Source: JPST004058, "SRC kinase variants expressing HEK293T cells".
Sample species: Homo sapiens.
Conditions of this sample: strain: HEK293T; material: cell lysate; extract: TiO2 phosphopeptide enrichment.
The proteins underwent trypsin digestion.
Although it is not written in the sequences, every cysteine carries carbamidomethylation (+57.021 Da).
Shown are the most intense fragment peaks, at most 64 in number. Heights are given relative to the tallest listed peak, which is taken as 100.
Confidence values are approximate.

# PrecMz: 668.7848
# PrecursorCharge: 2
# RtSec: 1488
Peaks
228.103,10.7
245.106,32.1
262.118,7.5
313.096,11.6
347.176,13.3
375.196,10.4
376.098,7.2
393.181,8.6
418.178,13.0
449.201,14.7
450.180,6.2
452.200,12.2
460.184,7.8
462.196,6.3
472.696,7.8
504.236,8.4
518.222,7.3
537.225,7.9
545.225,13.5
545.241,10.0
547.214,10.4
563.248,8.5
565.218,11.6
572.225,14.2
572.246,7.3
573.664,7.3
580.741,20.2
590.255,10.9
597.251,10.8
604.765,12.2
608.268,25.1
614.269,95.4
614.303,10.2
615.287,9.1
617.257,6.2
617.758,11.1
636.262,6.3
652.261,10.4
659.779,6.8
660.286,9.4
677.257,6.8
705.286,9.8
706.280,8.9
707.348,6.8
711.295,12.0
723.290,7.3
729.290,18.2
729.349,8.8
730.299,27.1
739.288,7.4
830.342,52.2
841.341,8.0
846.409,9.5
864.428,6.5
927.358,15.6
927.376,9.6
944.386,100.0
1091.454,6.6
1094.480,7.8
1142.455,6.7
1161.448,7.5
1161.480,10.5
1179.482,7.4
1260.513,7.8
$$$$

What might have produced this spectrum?
SASFNTDPY(ph)VR
Confidence: 99%

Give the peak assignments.
262.118: internal-FN | 472.696: y7^2 | 537.225: y8-H2O^2 | 580.741: y9-H2O^2 | 590.255: b6-H2O | 608.268: b6 | 614.269: y4 | 659.779: precursor-H2O^2 | 660.286: precursor-H2O^2 M+1 | 705.286: b7-H2O | 723.290: b7 | 729.290: y5 | 830.342: y6 | 927.358: y7-NH3 | 944.386: y7 | 1091.454: y8 | 1161.448: y9-NH3

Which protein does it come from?
Protein argonaute-2 (AGO2, Q9UKV8), residues 385 to 395.